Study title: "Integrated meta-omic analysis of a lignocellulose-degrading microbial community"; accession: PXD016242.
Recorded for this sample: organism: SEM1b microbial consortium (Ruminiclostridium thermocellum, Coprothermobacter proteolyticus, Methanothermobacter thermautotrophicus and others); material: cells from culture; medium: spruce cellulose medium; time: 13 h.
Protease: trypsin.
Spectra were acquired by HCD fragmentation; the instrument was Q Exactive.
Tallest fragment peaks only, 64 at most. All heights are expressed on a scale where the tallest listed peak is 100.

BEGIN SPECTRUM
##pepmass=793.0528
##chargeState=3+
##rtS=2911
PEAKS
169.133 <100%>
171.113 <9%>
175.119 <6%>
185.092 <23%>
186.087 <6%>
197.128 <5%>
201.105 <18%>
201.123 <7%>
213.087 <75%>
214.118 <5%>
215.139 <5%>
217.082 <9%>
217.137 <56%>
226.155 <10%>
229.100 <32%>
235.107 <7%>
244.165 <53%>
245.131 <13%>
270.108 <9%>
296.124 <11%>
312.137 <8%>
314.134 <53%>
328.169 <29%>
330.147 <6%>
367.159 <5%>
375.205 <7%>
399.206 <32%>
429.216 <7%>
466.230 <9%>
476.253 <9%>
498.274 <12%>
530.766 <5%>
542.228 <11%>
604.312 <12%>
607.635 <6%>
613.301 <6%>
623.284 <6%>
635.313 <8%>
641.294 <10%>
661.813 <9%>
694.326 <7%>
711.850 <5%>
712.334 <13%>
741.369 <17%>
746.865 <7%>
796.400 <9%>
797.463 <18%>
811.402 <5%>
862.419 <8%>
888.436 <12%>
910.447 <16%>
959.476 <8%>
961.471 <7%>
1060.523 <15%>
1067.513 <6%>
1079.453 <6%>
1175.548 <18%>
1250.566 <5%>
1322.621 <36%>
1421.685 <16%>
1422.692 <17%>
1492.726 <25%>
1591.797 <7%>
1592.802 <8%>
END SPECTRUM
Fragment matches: 244.165 = y2, 375.205 = y3, 476.253 = y4, 604.312 = y5, 741.369 = y6, 888.436 = y7, 959.476 = y8, 1060.523 = y9, 530.766 = y9^2, 1175.548 = y10, 1322.621 = y11, 661.813 = y11^2, 1421.685 = y12, 1492.726 = y13, 746.865 = y13^2, 1591.797 = y14, 796.400 = y14^2, 910.447 = y16^2, 245.131 = b2, 226.155 = y2-H2O, 217.137 = a2, 296.124 = internal PN(+0.98)T-H2O, 312.137 = internal TPM-H2O, 314.134 = internal PN(+0.98)T, 328.169 = internal PMV, 330.147 = internal TPM, 399.206 = internal PMVA, 429.216 = internal TPMV, 498.274 = internal PMVAV, 542.228 = internal PN(+0.98)TPM, 641.294 = internal PN(+0.98)TPMV, 1422.692 = y12 M+1, 1592.802 = y14 M+1
Interpretation: LMPN(+0.98)TPMVAVFDTAFHQTMPK 0.80; LMPNTPMVAVFDTAFHQTMPK isolated at M+1 0.10
Observed mass: 2376.137 Da